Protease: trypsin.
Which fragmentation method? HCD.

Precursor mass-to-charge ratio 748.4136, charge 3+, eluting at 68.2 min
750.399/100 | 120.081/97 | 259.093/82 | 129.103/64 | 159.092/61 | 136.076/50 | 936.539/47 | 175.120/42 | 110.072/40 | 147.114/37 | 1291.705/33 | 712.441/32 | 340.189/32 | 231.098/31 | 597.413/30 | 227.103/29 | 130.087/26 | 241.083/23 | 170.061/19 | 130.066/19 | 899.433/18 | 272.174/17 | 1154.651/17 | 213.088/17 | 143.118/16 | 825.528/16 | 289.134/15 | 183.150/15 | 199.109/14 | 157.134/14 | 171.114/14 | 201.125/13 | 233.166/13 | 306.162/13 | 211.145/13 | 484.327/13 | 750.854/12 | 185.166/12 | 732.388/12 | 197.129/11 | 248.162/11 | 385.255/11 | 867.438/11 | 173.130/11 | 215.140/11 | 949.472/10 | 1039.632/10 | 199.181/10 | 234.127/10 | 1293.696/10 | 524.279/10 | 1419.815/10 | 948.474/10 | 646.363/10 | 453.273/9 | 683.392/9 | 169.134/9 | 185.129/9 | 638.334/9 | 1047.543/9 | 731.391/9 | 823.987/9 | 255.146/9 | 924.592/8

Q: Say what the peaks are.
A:
| m/z | ion |
|---|---|
| 259.093 | b2 |
| 936.539 | y16^2 |
| 175.120 | y1 |
| 110.072 | Imm-H |
| 1291.705 | y11 |
| 712.441 | y6 |
| 340.189 | EIP internal |
| 231.098 | a2 |
| 597.413 | y5 |
| 241.083 | b2-18 |
| 272.174 | y2 |
| 1154.651 | y10 |
| 825.528 | y7 |
| 484.327 | y4 |
| 385.255 | y3 |
| 1039.632 | y9 |
| 1419.815 | y12 |
| 646.363 | y11^2 |
| 453.273 | IPEL internal |
| 255.146 | y2-17 |
| 924.592 | y8 |

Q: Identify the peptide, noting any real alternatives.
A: EEIPELLKHDDVIDLVIPR
Probability: 99%
Also possible: nothing close

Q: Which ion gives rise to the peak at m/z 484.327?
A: For m/z 484.327, the assignment is y4: the last 4 residues (VIPR), charge 1+.